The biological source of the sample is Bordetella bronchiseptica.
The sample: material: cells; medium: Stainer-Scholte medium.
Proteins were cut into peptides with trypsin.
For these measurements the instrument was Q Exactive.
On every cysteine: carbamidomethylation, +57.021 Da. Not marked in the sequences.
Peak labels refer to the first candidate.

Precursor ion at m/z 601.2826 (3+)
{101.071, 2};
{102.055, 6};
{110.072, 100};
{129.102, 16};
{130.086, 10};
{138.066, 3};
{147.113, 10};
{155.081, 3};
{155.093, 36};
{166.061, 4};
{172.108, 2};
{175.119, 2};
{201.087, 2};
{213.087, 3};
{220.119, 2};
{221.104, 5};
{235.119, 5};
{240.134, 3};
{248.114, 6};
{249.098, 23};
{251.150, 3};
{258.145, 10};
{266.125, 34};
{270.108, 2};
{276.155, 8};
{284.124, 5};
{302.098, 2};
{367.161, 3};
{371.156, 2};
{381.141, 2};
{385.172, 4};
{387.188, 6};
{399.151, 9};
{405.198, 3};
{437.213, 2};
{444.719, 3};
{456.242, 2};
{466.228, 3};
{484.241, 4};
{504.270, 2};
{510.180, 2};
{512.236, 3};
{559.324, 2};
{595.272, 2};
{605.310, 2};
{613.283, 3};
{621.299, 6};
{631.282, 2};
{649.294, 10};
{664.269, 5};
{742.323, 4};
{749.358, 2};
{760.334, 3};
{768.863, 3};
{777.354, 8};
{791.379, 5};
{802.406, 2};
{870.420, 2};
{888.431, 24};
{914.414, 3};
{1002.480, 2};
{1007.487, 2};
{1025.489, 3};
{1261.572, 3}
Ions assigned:
ion	m/z
y1 +K	147.113
y2 +E	276.155
y3 +E	405.198
y4 +V	504.270
y5 +T	605.310
y7 +GE	791.379
y8 +P	888.431
y8^2	444.719
y9 +H	1025.489
y14^2	768.863
b2 +HQ	266.125
b6	664.269
b7 +I	777.354
b8 +H	914.414
y1-18	129.102
y1-17	130.086
y2-18	258.145
y3-18	387.188
y8-18	870.420
y9-18	1007.487
b2-18	248.114
b2-17	249.098
a7	749.358
PG internal	155.081
PD internal	213.087
HP internal	235.119
IH internal	251.150
PDG internal	270.108
PGE internal	284.124
DGE internal	302.098
PGET internal	385.172
PDGE internal	399.151
GEIH internal	437.213
PGETV internal	484.241
PDGEI internal	512.236
PGETVE internal	613.283
PDGEIH internal	649.294
imm(Q)	101.071
imm(E)	102.055
imm(H)	110.072
First choice: HQPDGEIHPGETVEEK, 99%
Mods: none
Elemental formula: C76H116N22O29
Calculated monoisotopic mass: 1800.8279 Da
Error: -1.0 ppm
Share of listed intensity explained: 79%
Backbone bonds with an ion: 10 of 15
Protein match: PF05673 family protein (L490_4250, A0ABR4RJ77)
Observed mass: 1800.826 Da
Order not fixed by the main ion series: H1-Q2, P3-E6, G10-E11